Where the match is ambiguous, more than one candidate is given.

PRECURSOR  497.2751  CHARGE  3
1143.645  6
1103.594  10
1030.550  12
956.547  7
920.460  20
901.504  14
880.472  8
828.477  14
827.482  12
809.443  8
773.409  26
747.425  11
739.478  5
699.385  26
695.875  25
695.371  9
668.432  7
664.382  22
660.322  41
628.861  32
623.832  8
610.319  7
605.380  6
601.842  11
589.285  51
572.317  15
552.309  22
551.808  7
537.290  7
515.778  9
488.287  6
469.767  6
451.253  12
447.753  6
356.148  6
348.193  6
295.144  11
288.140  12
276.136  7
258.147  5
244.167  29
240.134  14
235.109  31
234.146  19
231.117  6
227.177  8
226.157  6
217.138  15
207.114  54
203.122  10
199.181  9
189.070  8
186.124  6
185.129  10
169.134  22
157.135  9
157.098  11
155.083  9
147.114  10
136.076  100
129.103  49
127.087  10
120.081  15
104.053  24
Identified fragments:
147.114: y1 +K
244.167: y2 +P
488.287: y4 +PF
699.385: y6 +PN
827.482: y7 +K
551.808: y9(2+) +FQ
695.371: y12(2+) +GMV
157.098: b2 +VG
288.140: b3 +M
226.157: y2-18
469.767: y8-17(2+)
773.409: b7-17
129.103: a2
104.053: M immonium
120.081: F immonium
552.309: y9(2+) iso1
695.875: y12(2+) iso1
Suggested sequence: VGMVFQKPNPFPK as its M+1 isotope 90%
Molecular formula: C71H109N17O16S
Explained intensity: 29%
Order not shown by the fragments: F5-Q6, P8-N9, P10-F11

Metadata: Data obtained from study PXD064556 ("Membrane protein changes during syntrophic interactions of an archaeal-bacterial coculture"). Species listed for the study: Nitratidesulfovibrio vulgaris str. Hildenborough and Methanococcus maripaludis S2. Recorded for this sample: material: whole cells; medium: CCMA medium, anaerobic, 37 °C; time: stationary phase. Digestion enzyme: trypsin. Instrument used: Orbitrap Exploris 480. Fragmentation used: HCD.